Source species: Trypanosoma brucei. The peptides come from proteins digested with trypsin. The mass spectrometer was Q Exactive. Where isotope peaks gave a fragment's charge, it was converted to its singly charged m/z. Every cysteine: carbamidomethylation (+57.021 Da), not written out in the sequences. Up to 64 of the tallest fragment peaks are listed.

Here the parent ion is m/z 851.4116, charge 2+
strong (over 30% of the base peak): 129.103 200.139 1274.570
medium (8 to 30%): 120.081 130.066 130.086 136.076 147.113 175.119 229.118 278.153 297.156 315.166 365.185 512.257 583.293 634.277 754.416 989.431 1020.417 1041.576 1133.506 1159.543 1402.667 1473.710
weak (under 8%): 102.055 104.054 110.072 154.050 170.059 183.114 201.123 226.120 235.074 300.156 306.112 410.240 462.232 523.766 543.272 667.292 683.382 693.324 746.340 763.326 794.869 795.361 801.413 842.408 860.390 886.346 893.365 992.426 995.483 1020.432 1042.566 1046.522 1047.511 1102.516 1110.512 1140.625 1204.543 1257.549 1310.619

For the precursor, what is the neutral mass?
Neutral mass = 2 × (m/z − 1.00728) = 1700.809 Da.

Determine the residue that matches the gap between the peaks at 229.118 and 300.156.
Difference 71.038, in line with alanine (A) (residue mass 71.037).

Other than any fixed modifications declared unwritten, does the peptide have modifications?
Yes - deamidation on N5.

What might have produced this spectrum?
IDAKN[+0.9840]GLENYAFSMK (very strong)

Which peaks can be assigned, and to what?
129.103 → y1-H2O
1274.570 → y11
200.139 → int AK
1402.667 → y12
229.118 → b2
1473.710 → y13
1159.543 → y10
365.185 → y3
136.076 → Imm-Y
147.113 → y1
583.293 → y5
512.257 → y4
120.081 → Imm-F
989.431 → y8
315.166 → int DAK
130.086 → y1-NH3
278.153 → y2
300.156 → b3
543.272 → b5
201.123 → a2
860.390 → y7
842.408 → parent-H2O(2+)
693.324 → y12-NH3(2+)
794.869 → y14(2+)
1102.516 → y9
1257.549 → y11-NH3
410.240 → b4-H2O
104.054 → Imm-M
102.055 → Imm-E

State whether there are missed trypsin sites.
missed=1; after K4.

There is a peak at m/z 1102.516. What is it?
You are looking at y9 at m/z 1102.516, which corresponds to the last 9 residues (LENYAFSMK), charge 1+.

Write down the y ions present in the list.
y1, y2, y3, y4, y5, y7, y8, y9, y10, y11, y12, y13 and y14.

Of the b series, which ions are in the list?
b2, b3 and b5.